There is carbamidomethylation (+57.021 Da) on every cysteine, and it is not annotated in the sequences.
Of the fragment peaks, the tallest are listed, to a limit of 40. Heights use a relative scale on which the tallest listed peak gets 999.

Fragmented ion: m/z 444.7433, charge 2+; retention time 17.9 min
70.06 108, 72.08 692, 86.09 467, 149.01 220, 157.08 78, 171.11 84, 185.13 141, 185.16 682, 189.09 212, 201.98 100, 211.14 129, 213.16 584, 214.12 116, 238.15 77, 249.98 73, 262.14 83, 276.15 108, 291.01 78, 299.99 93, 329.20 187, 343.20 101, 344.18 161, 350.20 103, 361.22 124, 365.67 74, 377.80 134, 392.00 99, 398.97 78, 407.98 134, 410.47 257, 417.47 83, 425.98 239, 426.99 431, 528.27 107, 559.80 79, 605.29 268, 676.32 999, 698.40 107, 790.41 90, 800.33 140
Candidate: VIADEVSR
Confidence: 0.80
Other candidates: something unlisted 0.20
What each peak is: 361.22: y3, 605.29: y5, 676.32: y6, 213.16: b2, 528.27: b5, 185.16: a2, 72.08: V immonium, 86.09: L/I immonium

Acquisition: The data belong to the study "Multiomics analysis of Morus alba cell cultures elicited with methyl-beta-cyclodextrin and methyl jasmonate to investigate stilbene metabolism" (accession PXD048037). This one is from Morus alba. Experimental condition: material: suspension culture cells; extract: total protein, phenol extraction, tryptic digest; time: 24 h. Proteolysis: trypsin. The spectra come from 6550 iFunnel Q-TOF LC/MS, and fragmentation was by CID.